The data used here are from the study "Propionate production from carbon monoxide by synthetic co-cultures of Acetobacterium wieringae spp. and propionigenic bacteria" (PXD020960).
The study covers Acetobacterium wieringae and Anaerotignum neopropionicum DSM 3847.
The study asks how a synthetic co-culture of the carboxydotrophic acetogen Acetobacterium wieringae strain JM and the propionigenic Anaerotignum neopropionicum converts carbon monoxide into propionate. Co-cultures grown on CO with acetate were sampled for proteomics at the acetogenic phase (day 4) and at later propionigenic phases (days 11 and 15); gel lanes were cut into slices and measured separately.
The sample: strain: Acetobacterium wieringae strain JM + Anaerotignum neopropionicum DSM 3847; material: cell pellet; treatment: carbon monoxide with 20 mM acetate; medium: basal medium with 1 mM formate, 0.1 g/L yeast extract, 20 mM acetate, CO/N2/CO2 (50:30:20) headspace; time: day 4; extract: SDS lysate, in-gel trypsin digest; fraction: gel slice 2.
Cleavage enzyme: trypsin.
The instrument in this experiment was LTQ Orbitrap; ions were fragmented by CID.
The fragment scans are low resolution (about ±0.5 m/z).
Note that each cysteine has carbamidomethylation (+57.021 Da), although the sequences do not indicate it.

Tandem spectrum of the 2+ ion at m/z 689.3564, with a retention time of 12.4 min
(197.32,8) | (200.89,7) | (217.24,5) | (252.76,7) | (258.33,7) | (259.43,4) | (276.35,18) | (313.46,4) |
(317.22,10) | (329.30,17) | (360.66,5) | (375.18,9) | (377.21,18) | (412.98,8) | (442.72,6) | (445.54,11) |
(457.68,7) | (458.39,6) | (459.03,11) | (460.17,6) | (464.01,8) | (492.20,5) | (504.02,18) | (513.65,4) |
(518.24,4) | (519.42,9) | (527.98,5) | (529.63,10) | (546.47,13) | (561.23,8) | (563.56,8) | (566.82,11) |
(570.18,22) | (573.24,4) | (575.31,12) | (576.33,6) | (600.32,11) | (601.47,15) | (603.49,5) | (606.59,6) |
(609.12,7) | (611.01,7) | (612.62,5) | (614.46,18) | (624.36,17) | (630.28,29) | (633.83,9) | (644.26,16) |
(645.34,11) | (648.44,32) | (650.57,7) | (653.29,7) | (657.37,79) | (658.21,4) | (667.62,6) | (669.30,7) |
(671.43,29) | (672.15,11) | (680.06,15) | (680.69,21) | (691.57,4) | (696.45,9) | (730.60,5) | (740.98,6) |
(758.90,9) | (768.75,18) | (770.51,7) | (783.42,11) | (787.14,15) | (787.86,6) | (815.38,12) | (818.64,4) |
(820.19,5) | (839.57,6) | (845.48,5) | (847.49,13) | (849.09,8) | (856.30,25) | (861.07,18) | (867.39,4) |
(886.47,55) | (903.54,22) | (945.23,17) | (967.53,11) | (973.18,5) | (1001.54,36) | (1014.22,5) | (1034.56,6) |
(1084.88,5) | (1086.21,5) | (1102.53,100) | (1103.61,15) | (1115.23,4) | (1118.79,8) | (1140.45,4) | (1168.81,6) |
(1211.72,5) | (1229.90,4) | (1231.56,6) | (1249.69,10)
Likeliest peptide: M[Oxidation]KTDVQIAQEAK (confident)
Chemical formula: C57H100N16O21S | Calculated monoisotopic mass: 1376.6970 Da | Precursor mass error: +0.9 ppm | Explained intensity: 27% | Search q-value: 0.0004 | Source protein: Formate--tetrahydrofolate ligase (fhs_3, A0A1F2PFH9)
Assignments: 546.47 [y5], 886.47 [y8], 1001.54 [y9], 1102.53 [y10], 276.35 [b2], 377.21 [b3], 492.20 [b4], 903.54 [b8], 1231.56 [b11], 770.51 [y7-NH3], 573.24 [b5-H2O], 815.38 [b7-NH3], 680.69 [precursor-H2O^2], 1103.61 [y10 M+1]